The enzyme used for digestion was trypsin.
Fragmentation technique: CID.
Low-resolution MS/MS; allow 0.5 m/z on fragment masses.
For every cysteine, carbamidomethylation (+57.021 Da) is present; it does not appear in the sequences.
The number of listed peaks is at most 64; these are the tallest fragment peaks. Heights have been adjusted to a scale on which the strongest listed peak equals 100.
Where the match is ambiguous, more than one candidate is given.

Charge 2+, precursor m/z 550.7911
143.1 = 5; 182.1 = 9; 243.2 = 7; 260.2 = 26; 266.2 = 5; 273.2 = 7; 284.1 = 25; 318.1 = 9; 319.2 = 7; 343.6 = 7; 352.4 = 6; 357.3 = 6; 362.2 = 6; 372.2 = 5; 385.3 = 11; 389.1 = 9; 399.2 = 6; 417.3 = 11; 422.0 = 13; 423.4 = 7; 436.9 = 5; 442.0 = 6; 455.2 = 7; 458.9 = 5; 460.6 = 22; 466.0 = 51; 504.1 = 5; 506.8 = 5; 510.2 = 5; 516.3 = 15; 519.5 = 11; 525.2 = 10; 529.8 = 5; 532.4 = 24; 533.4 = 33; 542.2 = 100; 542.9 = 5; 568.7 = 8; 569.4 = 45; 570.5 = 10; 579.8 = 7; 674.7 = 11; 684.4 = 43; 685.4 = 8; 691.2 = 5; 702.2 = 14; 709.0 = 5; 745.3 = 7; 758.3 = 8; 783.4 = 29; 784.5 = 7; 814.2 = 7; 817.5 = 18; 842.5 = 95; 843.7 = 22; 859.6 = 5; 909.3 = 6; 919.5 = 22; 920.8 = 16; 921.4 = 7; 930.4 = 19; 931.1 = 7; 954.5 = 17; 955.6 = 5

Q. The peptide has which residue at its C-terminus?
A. That is lysine (K).

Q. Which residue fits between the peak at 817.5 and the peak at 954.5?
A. Measured gap 137.0 versus residue mass 137.1: a match to histidine (H).

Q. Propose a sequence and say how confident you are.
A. GLFVDGIDHK
Assignment confidence: 99%

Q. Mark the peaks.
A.
a2	143.1
y2-H2O	266.2
y2	284.1
b3	318.1
a4	389.1
b4	417.3
y8^2	466.0
b5	532.4
p-H2O^2	542.2
y5	569.4
y5+i	570.5
y6	684.4
y6+i	685.4
b7	702.2
y7	783.4
y7+i	784.5
b8	817.5
y8	930.4
b9	954.5
b9+i	955.6

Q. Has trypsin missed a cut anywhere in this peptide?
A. It has none.